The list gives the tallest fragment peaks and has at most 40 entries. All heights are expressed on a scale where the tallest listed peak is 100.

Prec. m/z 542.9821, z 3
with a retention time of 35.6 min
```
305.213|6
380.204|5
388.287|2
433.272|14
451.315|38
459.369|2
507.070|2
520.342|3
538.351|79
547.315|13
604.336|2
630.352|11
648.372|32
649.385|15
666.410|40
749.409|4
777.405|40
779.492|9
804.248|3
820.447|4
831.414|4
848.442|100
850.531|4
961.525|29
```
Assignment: [+304.2071]-QNTEALQSK[+304.2071]
Est. probability: 99%
Modified residues: a TMTpro tag on the N-terminus and a TMTpro tag on K9
Elemental formula: C57[13C]14H121N15[15N]4O23
Matched intensity: 90%
Cleavages seen: 7 of 8
Protein match: 2,4-dienoyl-CoA reductase [(3E)-enoyl-CoA-producing], mitochondrial (DECR1, Q16698)
Location: 34-42
Observed mass: 1625.924 Da
Peptide ends: one end was not made by the enzyme
Fragment matches: 451.32 (y1), 538.35 (y2), 666.41 (y3), 779.49 (y4), 850.53 (y5), 433.27 (b1), 547.32 (b2), 777.41 (b4), 848.44 (b5), 961.53 (b6), 520.34 (y2-H2O), 649.39 (y3-NH3), 630.35 (b3-H2O), 831.41 (b5-NH3), 749.41 (a4), 820.45 (a5), 305.21 (cleaved tag)

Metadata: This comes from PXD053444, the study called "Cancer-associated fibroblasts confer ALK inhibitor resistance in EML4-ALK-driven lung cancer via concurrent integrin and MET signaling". The sample originates from Homo sapiens. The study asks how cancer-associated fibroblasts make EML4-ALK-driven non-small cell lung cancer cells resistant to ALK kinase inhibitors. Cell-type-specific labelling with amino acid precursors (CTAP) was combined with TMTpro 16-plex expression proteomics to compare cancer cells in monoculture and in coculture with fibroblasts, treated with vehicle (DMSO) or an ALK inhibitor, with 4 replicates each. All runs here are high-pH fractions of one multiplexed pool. Sample conditions: run type: fraction series; extract: whole proteome (no phospho-enrichment); tmt channels: vehicle (DMSO) or ALK inhibitor (AL1), monoculture or coculture with fibroblasts, 4 replicates each; fraction: 12. Proteolysis was carried out with trypsin. Instrument: Q Exactive.